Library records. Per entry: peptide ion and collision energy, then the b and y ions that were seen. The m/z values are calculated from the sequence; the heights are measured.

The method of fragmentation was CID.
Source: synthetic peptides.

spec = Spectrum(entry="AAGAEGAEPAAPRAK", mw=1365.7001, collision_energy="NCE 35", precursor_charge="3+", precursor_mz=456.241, MZ=np.array([143.081, 147.113, 200.103, 218.150, 236.156, 271.140, 307.193, 355.719, 374.251, 400.183, 420.240, 471.304, 484.270, 528.241, 542.341, 548.791, 575.286, 584.309, 610.805, 612.820, 613.378, 648.339, 657.284, 710.431, 754.337, 825.374, 839.473, 896.411, 967.532, 1096.575]), rel=np.array([51, 2, 35, 1, 3, 55, 3, 109, 2, 60, 41, 35, 212, 12, 10, 261, 8, 55, 9, 999, 771, 89, 14, 19, 5, 5, 1, 1, 1, 1]), annotation=["b2", "y1", "b3", "y2", "y4 2+", "b4", "y6 2+", "y7 2+", "y3", "b5", "y8 2+", "y4", "y10 2+", "b7", "y5", "y11 2+", "b13 2+", "y12 2+", "b14 2+", "y13 2+", "y6", "y14 2+", "b8", "y7", "b9", "b10", "y8", "b11", "y10", "y11"])

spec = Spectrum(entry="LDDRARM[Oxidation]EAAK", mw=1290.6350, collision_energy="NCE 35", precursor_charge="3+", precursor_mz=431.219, MZ=np.array([145.097, 147.113, 218.150, 229.118, 250.627, 289.187, 344.145, 361.187, 364.196, 396.705, 418.230, 437.714, 474.756, 500.246, 502.235, 532.269, 537.753, 565.265, 573.272, 589.783, 727.385, 792.403]), rel=np.array([1, 61, 8, 96, 4, 46, 88, 3, 32, 22, 17, 7, 219, 101, 154, 256, 160, 28, 999, 44, 3, 1]), annotation=["y3 2+", "y1", "y2", "b2", "b4 2+", "y3", "b3", "y6 2+", "b6 2+", "y7 2+", "y4", "b7 2+", "y8 2+", "b4", "b8 2+", "y9 2+", "b9 2+", "y5", "b10 2+", "y10 2+", "b6", "y7"])

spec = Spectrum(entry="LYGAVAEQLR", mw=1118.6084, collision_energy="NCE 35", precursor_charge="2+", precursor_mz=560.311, MZ=np.array([175.119, 277.155, 288.203, 334.176, 358.208, 405.213, 416.262, 422.238, 504.282, 545.304, 575.319, 616.341, 704.361, 715.410, 786.447, 832.420, 843.468, 945.504, 1006.532]), rel=np.array([40, 207, 70, 121, 11, 190, 105, 32, 540, 260, 102, 842, 62, 480, 86, 50, 999, 79, 24]), annotation=["y1", "b2", "y2", "b3", "y6 2+", "b4", "y3", "y8 2+", "b5", "y4", "b6", "y5", "b7", "y6", "y7", "b8", "y8", "b9", "y9"])

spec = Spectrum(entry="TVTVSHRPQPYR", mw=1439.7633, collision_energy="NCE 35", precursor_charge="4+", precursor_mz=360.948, MZ=np.array([169.595, 175.119, 201.123, 218.121, 261.149, 272.821, 282.150, 293.500, 302.171, 330.677, 336.186, 380.540, 401.239, 408.727, 435.235, 447.246, 477.257, 488.271, 503.775, 520.773, 552.301, 563.294, 570.307, 620.831, 625.330, 633.833, 660.346, 670.365, 781.432, 878.484, 1040.538]), rel=np.array([4, 33, 500, 24, 6, 4, 9, 3, 7, 144, 41, 81, 16, 197, 90, 999, 243, 3, 17, 916, 1, 3, 75, 14, 1, 1, 17, 1, 1, 1, 1]), annotation=["y2 2+", "y1", "b2", "y3 2+", "b7 3+", "y6 3+", "y4 2+", "b8 3+", "b3", "y5 2+", "b9 3+", "y9 3+", "b4", "y6 2+", "y3", "y11 3+", "y7 2+", "b5", "b9 2+", "y8 2+", "b10 2+", "y4", "y9 2+", "y10 2+", "b6", "b11 2+", "y5", "y11 2+", "b7", "b8", "y8"])

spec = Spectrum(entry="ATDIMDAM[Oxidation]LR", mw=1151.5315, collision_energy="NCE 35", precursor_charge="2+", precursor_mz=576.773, MZ=np.array([173.092, 175.119, 288.119, 288.203, 311.155, 376.675, 401.203, 433.217, 435.238, 490.731, 506.276, 532.244, 541.254, 621.302, 647.271, 718.308, 752.343, 865.343, 865.427, 978.427, 980.454, 1081.502]), rel=np.array([22, 22, 256, 256, 3, 22, 249, 13, 113, 65, 172, 215, 61, 539, 89, 61, 999, 181, 181, 51, 233, 1]), annotation=["b2", "y1", "b3", "y2", "y5 2+", "y6 2+", "b4", "y7 2+", "y3", "y8 2+", "y4", "b5", "y9 2+", "y5", "b6", "b7", "y6", "b8", "y7", "b9", "y8", "y9"])

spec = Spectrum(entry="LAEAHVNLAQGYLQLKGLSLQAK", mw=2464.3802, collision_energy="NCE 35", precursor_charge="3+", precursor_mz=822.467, MZ=np.array([311.171, 314.171, 330.208, 346.208, 385.208, 422.766, 459.293, 460.253, 479.308, 522.267, 524.283, 543.338, 546.325, 552.793, 599.880, 621.336, 634.325, 659.409, 690.867, 709.922, 716.430, 735.378, 754.896, 809.470, 811.438, 844.525, 848.462, 866.012, 875.486, 903.997, 919.500, 923.033, 957.609, 960.539, 972.568, 1004.055, 1041.097, 1047.558, 1060.597, 1076.615, 1085.668, 1104.580, 1124.626, 1141.137, 1176.655, 1198.752, 1267.643, 1361.815, 1380.727, 1418.837, 1508.786, 1546.895, 1621.870, 1731.016]), rel=np.array([14, 32, 19, 30, 48, 43, 60, 21, 45, 151, 87, 28, 112, 115, 86, 318, 97, 80, 100, 130, 622, 173, 359, 274, 195, 273, 151, 84, 50, 82, 124, 999, 157, 179, 726, 83, 684, 165, 43, 260, 77, 95, 86, 142, 36, 90, 72, 12, 100, 35, 56, 3, 32, 5]), annotation=["b6 2+", "b3", "y6 2+", "y3", "b4", "y8 2+", "y4", "b9 2+", "y9 2+", "b5", "b10 2+", "y10 2+", "y5", "b11 2+", "y11 2+", "b6", "b12 2+", "y6", "b13 2+", "y13 2+", "y7", "b7", "b14 2+", "y15 2+", "b15 2+", "y8", "b8", "y16 2+", "b16 2+", "b17 2+", "b9", "y17 2+", "y9", "b18 2+", "y18 2+", "b19 2+", "y19 2+", "b10", "b20 2+", "y20 2+", "y10", "b11", "b21 2+", "y21 2+", "y22 2+", "y11", "b12", "y12", "b13", "y13", "b14", "y14", "b15", "y16"])

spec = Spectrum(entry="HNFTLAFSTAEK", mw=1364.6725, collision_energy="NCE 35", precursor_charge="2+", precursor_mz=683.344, MZ=np.array([252.109, 276.155, 341.674, 347.193, 377.193, 399.178, 416.211, 448.240, 459.727, 484.258, 500.225, 510.251, 535.272, 545.769, 557.793, 613.309, 614.814, 682.341, 684.346, 753.378, 831.415, 866.462, 918.447, 967.509, 1019.495, 1090.532, 1114.578, 1219.574, 1228.621]), rel=np.array([268, 36, 1, 72, 4, 85, 20, 77, 7, 10, 60, 5, 144, 7, 5, 110, 34, 1, 1, 340, 118, 256, 59, 530, 57, 83, 999, 153, 651]), annotation=["b2", "y2", "y6 2+", "y3", "y7 2+", "b3", "b7 2+", "y4", "b8 2+", "y9 2+", "b4", "b9 2+", "y5", "b10 2+", "y10 2+", "b5", "y11 2+", "y6", "b6", "y7", "b7", "y8", "b8", "y9", "b9", "b10", "y10", "b11", "y11"])

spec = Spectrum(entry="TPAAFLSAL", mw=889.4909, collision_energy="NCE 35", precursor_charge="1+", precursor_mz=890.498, MZ=np.array([270.145, 290.171, 341.182, 403.255, 488.250, 550.324, 601.334, 621.361, 688.366, 692.398, 759.404, 789.451]), rel=np.array([13, 11, 44, 25, 228, 65, 615, 54, 296, 16, 999, 22]), annotation=["b3", "y3", "b4", "y4", "b5", "y5", "b6", "y6", "b7", "y7", "b8", "y8"])

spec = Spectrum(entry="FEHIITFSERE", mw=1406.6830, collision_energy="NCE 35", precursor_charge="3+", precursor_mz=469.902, MZ=np.array([148.060, 152.584, 217.106, 260.622, 264.134, 277.118, 304.162, 320.676, 334.156, 371.200, 384.680, 414.177, 433.204, 441.222, 444.734, 488.250, 497.764, 520.236, 527.261, 552.772, 566.293, 630.815, 630.822, 640.345, 667.305, 741.393, 768.352, 881.436, 888.461, 975.493, 994.520, 1104.536]), rel=np.array([13, 1, 7, 153, 8, 23, 45, 135, 469, 179, 266, 41, 215, 60, 165, 57, 6, 999, 144, 6, 27, 82, 82, 274, 386, 241, 221, 2, 41, 2, 1, 1]), annotation=["y1", "y2 2+", "y3 2+", "y4 2+", "b4 2+", "b2", "y2", "b5 2+", "y5 2+", "b6 2+", "y6 2+", "b3", "y3", "y7 2+", "b7 2+", "b8 2+", "y8 2+", "y4", "b4", "b9 2+", "y9 2+", "y10 2+", "b10 2+", "b5", "y5", "b6", "y6", "y7", "b7", "b8", "y8", "b9"])

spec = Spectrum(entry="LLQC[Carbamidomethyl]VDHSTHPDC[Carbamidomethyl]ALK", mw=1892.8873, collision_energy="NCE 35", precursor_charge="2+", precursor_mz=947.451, MZ=np.array([331.234, 355.234, 471.229, 477.229, 491.265, 515.265, 583.275, 606.292, 614.333, 640.788, 644.809, 690.322, 702.322, 703.344, 729.360, 770.338, 782.338, 817.856, 834.367, 840.403, 866.419, 874.398, 890.909, 941.451, 953.451, 1028.483, 1054.499, 1165.542, 1191.557, 1280.569, 1288.610, 1379.637, 1403.637, 1539.668, 1563.668, 1634.705, 1667.726, 1747.789]), rel=np.array([16, 35, 4, 9, 343, 40, 64, 72, 84, 21, 10, 25, 119, 999, 217, 104, 160, 629, 131, 215, 242, 884, 86, 24, 26, 333, 112, 608, 829, 324, 17, 97, 333, 100, 10, 40, 14, 22]), annotation=["y3", "b3", "y8 2+", "b8 2+", "y4", "b4", "y10 2+", "y5", "b5", "y11 2+", "b11 2+", "y12 2+", "b12 2+", "y6", "b6", "y13 2+", "b13 2+", "b14 2+", "y14 2+", "y7", "b7", "b15 2+", "y15 2+", "y8", "b8", "y9", "b9", "y10", "b10", "y11", "b11", "y12", "b12", "y13", "b13", "b14", "y14", "b15"])

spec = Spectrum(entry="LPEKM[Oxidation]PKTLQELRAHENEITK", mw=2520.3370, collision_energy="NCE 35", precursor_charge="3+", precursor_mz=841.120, MZ=np.array([248.160, 340.187, 361.245, 367.190, 435.719, 468.282, 490.287, 549.289, 591.831, 604.330, 605.831, 615.317, 670.352, 712.370, 733.373, 734.381, 790.923, 790.945, 826.464, 870.432, 894.993, 905.495, 941.469, 941.512, 954.021, 959.514, 1016.536, 1027.539, 1054.597, 1081.057, 1091.586, 1097.570, 1137.599, 1156.107, 1182.655, 1188.123, 1204.634, 1210.654, 1311.698, 1339.696, 1424.782, 1467.755, 1580.839, 1580.883]), rel=np.array([10, 35, 34, 5, 5, 135, 3, 6, 18, 87, 277, 60, 40, 54, 94, 74, 125, 125, 56, 18, 53, 58, 71, 71, 999, 142, 49, 383, 11, 142, 233, 19, 327, 176, 17, 140, 43, 11, 43, 15, 2, 7, 2, 2]), annotation=["y2", "b3", "y3", "y6 2+", "y7 2+", "b4", "y4", "y9 2+", "b10 2+", "y5", "y10 2+", "b5", "y11 2+", "b6", "y6", "y12 2+", "y13 2+", "b13 2+", "b14 2+", "y7", "b15 2+", "y15 2+", "y8", "b8", "y16 2+", "b16 2+", "b17 2+", "y17 2+", "b9", "b18 2+", "y18 2+", "y9", "b19 2+", "y19 2+", "b10", "b20 2+", "y20 2+", "y10", "b11", "y11", "b12", "y12", "y13", "b13"])

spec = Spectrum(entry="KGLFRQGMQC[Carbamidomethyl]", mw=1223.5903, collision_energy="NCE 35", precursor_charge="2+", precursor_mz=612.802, MZ=np.array([179.048, 186.124, 299.208, 307.107, 390.168, 394.232, 438.148, 446.276, 459.753, 463.702, 495.169, 520.244, 523.782, 548.755, 602.377, 623.228, 730.436, 779.329, 787.457, 918.498, 926.397, 1039.481, 1046.556, 1096.503]), rel=np.array([113, 22, 38, 71, 10, 24, 47, 103, 174, 18, 54, 91, 831, 149, 216, 53, 165, 353, 137, 561, 341, 186, 315, 999]), annotation=["y1", "b2", "b3", "y2", "y6 2+", "b7 2+", "y3", "b4", "b8 2+", "y7 2+", "y4", "y8 2+", "b9 2+", "y9 2+", "b5", "y5", "b6", "y6", "b7", "b8", "y7", "y8", "b9", "y9"])

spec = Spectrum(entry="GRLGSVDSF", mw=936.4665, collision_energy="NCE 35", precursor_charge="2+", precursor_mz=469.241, MZ=np.array([166.086, 214.130, 236.137, 253.118, 285.672, 327.214, 343.185, 368.145, 384.235, 386.701, 467.214, 554.246, 570.336, 611.267, 685.363, 724.351, 772.395]), rel=np.array([642, 107, 10, 733, 18, 69, 6, 258, 73, 550, 1, 47, 573, 26, 999, 134, 979]), annotation=["y1", "b2", "b5 2+", "y2", "b6 2+", "b3", "b7 2+", "y3", "b4", "b8 2+", "y4", "y5", "b6", "y6", "b7", "y7", "b8"])

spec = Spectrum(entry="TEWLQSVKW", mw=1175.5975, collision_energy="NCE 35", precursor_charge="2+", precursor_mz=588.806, MZ=np.array([205.097, 231.098, 260.150, 324.179, 333.192, 417.177, 432.261, 473.761, 486.761, 519.293, 530.261, 538.282, 647.351, 658.320, 745.352, 760.435, 844.420, 946.515, 972.515, 1075.557]), rel=np.array([373, 316, 2, 3, 493, 280, 91, 292, 86, 463, 218, 30, 355, 196, 59, 313, 592, 999, 473, 6]), annotation=["y1", "b2", "y4 2+", "y5 2+", "y2", "b3", "y3", "y7 2+", "b8 2+", "y4", "b4", "y8 2+", "y5", "b5", "b6", "y6", "b7", "y7", "b8", "y8"])